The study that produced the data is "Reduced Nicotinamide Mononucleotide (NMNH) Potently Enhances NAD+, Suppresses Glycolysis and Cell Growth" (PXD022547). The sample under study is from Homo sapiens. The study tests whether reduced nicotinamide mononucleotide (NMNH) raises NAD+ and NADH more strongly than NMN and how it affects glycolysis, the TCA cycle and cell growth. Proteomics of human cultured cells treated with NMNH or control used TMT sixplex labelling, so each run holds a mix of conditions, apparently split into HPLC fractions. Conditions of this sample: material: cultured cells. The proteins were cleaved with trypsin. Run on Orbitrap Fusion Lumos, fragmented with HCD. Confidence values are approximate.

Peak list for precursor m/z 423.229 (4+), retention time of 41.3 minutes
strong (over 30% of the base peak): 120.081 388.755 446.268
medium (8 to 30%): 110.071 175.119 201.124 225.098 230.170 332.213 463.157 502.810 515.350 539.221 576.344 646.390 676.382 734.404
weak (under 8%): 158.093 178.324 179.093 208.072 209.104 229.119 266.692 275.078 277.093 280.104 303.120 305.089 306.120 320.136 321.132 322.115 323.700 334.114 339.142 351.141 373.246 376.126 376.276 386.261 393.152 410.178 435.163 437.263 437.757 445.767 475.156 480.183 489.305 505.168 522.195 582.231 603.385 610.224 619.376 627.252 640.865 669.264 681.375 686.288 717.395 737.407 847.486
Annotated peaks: 110.07 imm. H, 120.08 imm. F, 158.09 y_1-NH3, 175.12 y_1, 201.12 internal LD-CO, 209.10 internal HA, 225.10 internal SH, 229.12 internal LD, 230.17 cleaved tag, 266.69 y_2(2+), 321.13 b_3-H2O, 322.12 b_3-NH3, 323.70 y_3-NH3(2+), 332.21 y_3(2+), 339.14 b_3, 388.76 y_4(2+), 393.15 b_4-NH3, 410.18 b_4, 437.26 y_5-H2O(2+), 437.76 y_5-NH3(2+), 446.27 y_5(2+), 489.31 internal MK[TMT6plex], 502.81 y_6(2+), 515.35 y_2-NH3, 522.20 b_5-NH3, 539.22 b_5, 576.34 y_7(2+), 640.87 y_8(2+), 646.39 y_3-NH3, 669.26 b_6-NH3, 676.38 y_9(2+), 686.29 b_6
Putative peptide: NSHAEFLDIMK[TMT6plex]R
Confidence: 99%
Mods: a TMT 6/10/11-plex tag on K11 | Calculated monoisotopic mass: 1688.8871 Da | Explained intensity: 75% | Cleavages seen: 9 of 11 | From protein: Deoxyribonuclease TATDN1 (TATDN1, Q6P1N9) | Position in protein: 152-163 | Protein's organism: Homo sapiens | Precursor neutral mass: 1688.887 Da | Order not fixed by the main ion series: N1-H3